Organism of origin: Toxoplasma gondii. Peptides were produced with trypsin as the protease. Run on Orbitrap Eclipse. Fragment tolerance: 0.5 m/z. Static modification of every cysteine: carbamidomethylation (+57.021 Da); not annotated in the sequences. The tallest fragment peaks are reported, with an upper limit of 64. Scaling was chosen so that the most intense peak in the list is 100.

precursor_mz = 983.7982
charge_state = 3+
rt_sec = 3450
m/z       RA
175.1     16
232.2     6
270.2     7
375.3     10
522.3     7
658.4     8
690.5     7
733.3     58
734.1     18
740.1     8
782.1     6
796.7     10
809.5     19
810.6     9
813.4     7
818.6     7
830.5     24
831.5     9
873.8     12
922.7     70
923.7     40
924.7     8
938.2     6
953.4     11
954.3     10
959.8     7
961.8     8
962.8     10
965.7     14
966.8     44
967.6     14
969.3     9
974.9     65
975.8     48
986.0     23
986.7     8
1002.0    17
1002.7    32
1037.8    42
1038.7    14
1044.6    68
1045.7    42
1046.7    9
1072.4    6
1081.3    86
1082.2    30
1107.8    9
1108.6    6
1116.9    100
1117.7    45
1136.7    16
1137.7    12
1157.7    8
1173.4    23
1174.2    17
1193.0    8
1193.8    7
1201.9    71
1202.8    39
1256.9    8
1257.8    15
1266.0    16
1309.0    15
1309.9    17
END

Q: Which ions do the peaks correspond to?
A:
175.1	y1+ +R
232.2	y2+ +G
690.5	y6+
818.6	y7+ +Q
938.2	y16++
966.8	y17++ +G
1002.0	y18++ +A
1037.8	y19++ +A
1081.3	y20++ +S
1116.9	y21++ +A
1173.4	y22++ +L
1201.9	y23++ +G
1266.0	y24++ +Q
1309.0	y25++ +S
658.4	b15-H2O++

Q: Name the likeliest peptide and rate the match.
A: ASSSSQGLASAAGEENTAQLRDQLESEGR - 0.99

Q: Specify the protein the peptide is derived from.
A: Phosphoglycerate mutase family protein (TGME49_276210, S8GJA5), residues 682 to 710.

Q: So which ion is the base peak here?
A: It is y21++ at m/z 1116.9: the last 21 residues (ASAAGEENTAQLRDQLESEGR), charge 2+.